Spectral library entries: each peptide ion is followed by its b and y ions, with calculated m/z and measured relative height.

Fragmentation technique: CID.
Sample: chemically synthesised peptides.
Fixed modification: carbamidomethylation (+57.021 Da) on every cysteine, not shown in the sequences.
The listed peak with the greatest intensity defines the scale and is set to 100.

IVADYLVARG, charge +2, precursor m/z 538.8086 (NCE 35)
213.160 (23) = b2
232.140 (5) = y2
284.197 (5) = b3
303.178 (15) = y3
399.224 (7) = b4
402.246 (20) = y4
432.732 (1) = y8++
482.267 (3) = y9++
501.293 (100) = b9++
515.330 (19) = y5
562.287 (10) = b5
675.371 (13) = b6
678.393 (12) = y6
774.440 (10) = b7
793.420 (14) = y7
845.477 (7) = b8
864.457 (99) = y8
963.526 (3) = y9

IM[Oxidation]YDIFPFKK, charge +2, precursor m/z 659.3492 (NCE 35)
261.127 (15) = b2
275.208 (3) = y2
422.276 (2) = y3
424.190 (4) = b3
519.329 (42) = y4
529.289 (4) = y8++
539.217 (22) = b4
602.807 (40) = y9++
652.301 (4) = b5
666.397 (21) = y5
779.481 (32) = y6
799.370 (17) = b6
894.508 (22) = y7
896.422 (2) = b7
1043.491 (6) = b8
1057.572 (100) = y8
1171.586 (5) = b9
1204.607 (3) = y9

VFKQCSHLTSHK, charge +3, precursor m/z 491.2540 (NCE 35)
247.144 (5) = b2
361.701 (1) = y6++
444.213 (5) = b7++
472.251 (5) = y4
485.232 (100) = y8++
500.755 (3) = b8++
549.261 (8) = y9++
585.336 (5) = y5
594.795 (2) = b10++
613.309 (43) = y10++
663.328 (26) = b5
686.843 (13) = y11++

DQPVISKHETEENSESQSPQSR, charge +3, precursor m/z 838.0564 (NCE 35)
244.093 (2) = b2
262.151 (1) = y2
395.196 (1) = y7++
440.214 (6) = b4
487.262 (28) = y4
517.767 (3) = b9++
553.298 (4) = b5
560.255 (2) = y10++
568.291 (2) = b10++
574.294 (27) = y5
632.812 (4) = b11++
640.330 (2) = b6
689.297 (2) = y12++
697.333 (8) = b12++
702.353 (11) = y6
739.821 (2) = y13++
754.355 (12) = b13++
768.425 (2) = b7
789.385 (37) = y7
797.871 (8) = b14++
804.343 (3) = y14++
862.392 (18) = b15++
872.872 (9) = y15++
905.908 (10) = b16++
918.428 (12) = y8
936.920 (4) = y16++
969.937 (18) = b17++
980.436 (22) = y17++
1005.460 (12) = y9
1013.453 (20) = b18++
1034.526 (3) = b9
1036.978 (22) = y18++
1086.512 (9) = y19++
1119.503 (8) = y10
1126.009 (27) = b20++
1135.574 (100) = b10
1169.525 (3) = b21++
1248.545 (6) = y11
1264.617 (1) = b11
1377.588 (1) = y12

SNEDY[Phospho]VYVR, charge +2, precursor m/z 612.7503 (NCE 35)
175.119 (6) = y1
202.082 (22) = b2
268.663 (1) = y4++
274.187 (22) = y2
331.125 (20) = b3
437.251 (66) = y3
446.152 (14) = b4
447.691 (2) = y6++
512.213 (31) = y7++
536.319 (47) = y4
569.234 (21) = y8++
689.181 (13) = b5
779.349 (62) = y5
788.250 (19) = b6
894.376 (100) = y6
951.313 (11) = b7
1023.418 (46) = y7
1050.382 (18) = b8

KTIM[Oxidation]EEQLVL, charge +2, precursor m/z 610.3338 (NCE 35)
231.170 (7) = y2
343.234 (2) = b3
344.254 (2) = y3
374.681 (1) = b6++
438.710 (1) = b7++
472.313 (4) = y4
490.269 (8) = b4
495.252 (38) = b8++
544.786 (100) = b9++
601.356 (98) = y5
619.312 (4) = b5
730.398 (4) = y6
748.355 (7) = b6
876.413 (5) = b7
877.434 (3) = y7
989.497 (23) = b8
990.518 (14) = y8
1088.566 (3) = b9
1091.565 (3) = y9

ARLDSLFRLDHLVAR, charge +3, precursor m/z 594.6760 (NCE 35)
175.119 (5) = y1
228.146 (8) = b2
229.658 (3) = y4++
246.156 (3) = y2
298.187 (5) = y5++
328.690 (2) = b6++
341.230 (3) = b3
345.224 (7) = y3
412.243 (3) = y7++
456.257 (78) = b4
458.309 (16) = y4
480.275 (52) = b8++
490.293 (2) = y8++
536.817 (16) = b9++
543.289 (7) = b5
563.828 (9) = y9++
594.330 (2) = b10++
595.367 (7) = y5
620.370 (5) = y10++
656.373 (20) = b6
662.860 (33) = b11++
663.886 (100) = y11++
710.394 (14) = y6
719.402 (20) = b12++
721.399 (21) = y12++
768.936 (39) = b13++
777.941 (33) = y13++
803.441 (12) = b7
804.454 (55) = b14++
823.478 (14) = y7
1187.653 (3) = b10

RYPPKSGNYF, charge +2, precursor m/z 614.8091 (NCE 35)
320.172 (39) = b2
321.690 (10) = b5++
329.150 (7) = y2
358.174 (3) = y6++
393.716 (10) = b7++
406.701 (3) = y7++
417.224 (21) = b3
443.193 (7) = y3
450.738 (18) = b8++
455.227 (7) = y8++
500.214 (10) = y4
514.277 (33) = b4
532.270 (100) = b9++
536.759 (30) = y9++
587.246 (21) = y5
642.372 (34) = b5
715.341 (5) = y6
729.404 (8) = b6
786.426 (7) = b7
812.394 (10) = y7
900.469 (8) = b8
909.446 (18) = y8
1063.532 (7) = b9
1072.510 (7) = y9

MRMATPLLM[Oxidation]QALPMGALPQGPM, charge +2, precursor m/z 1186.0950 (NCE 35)
490.226 (3) = b4
529.244 (57) = y5
591.274 (10) = b5
642.328 (10) = y6
770.387 (3) = y8
801.411 (6) = b7
865.435 (2) = b16++
901.427 (1) = y9
914.495 (10) = b8
921.977 (3) = b17++
998.480 (100) = y10
1034.532 (9) = b19++
1061.530 (8) = b9
1063.043 (11) = b20++
1111.564 (15) = y11
1120.575 (1) = y21++
1260.626 (13) = b11
1310.660 (11) = y13
1373.710 (88) = b12
1457.695 (4) = y14
1570.779 (3) = y15
1601.803 (7) = b14
1658.825 (1) = b15
1729.862 (11) = b16
1780.916 (13) = y17
1842.946 (60) = b17
1881.964 (2) = y18

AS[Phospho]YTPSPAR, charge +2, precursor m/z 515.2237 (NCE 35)
175.119 (3) = y1
239.043 (3) = b2
264.150 (1) = y5++
343.209 (10) = y3
396.206 (2) = y7++
402.106 (3) = b3
430.241 (4) = y4
479.705 (1) = y8++
503.154 (28) = b4
527.294 (100) = y5
600.207 (2) = b5
628.341 (11) = y6
687.239 (4) = b6
791.405 (5) = y7
855.328 (1) = b8

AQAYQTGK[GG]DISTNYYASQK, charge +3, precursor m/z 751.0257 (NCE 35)
271.140 (4) = b3
362.203 (5) = y3
433.241 (5) = y4
434.203 (5) = b4
487.733 (1) = y8++
531.249 (2) = y9++
539.252 (3) = b9++
562.262 (5) = b5
587.791 (3) = y10++
596.304 (18) = y5
639.310 (2) = b11++
645.304 (3) = y11++
663.310 (5) = b6
689.833 (2) = b12++
720.331 (2) = b7
759.367 (7) = y6
766.373 (1) = y12++
794.884 (12) = y13++
828.387 (4) = b14++
845.408 (19) = y14++
873.410 (9) = y7
909.437 (6) = y15++
909.918 (9) = b15++
945.437 (1) = b16++
962.469 (2) = b8
974.458 (10) = y8
990.969 (13) = y16++
1026.487 (100) = y17++
1052.982 (2) = b18++
1061.490 (19) = y9
1077.496 (2) = b9
1174.574 (2) = y10
1190.580 (2) = b10
1289.601 (2) = y11

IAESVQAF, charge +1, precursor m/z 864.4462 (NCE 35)
314.171 (4) = b3
365.182 (6) = y3
401.203 (2) = b4
464.250 (8) = y4
500.271 (9) = b5
551.282 (9) = y5
628.330 (21) = b6
680.325 (10) = y6
699.367 (100) = b7
751.362 (1) = y7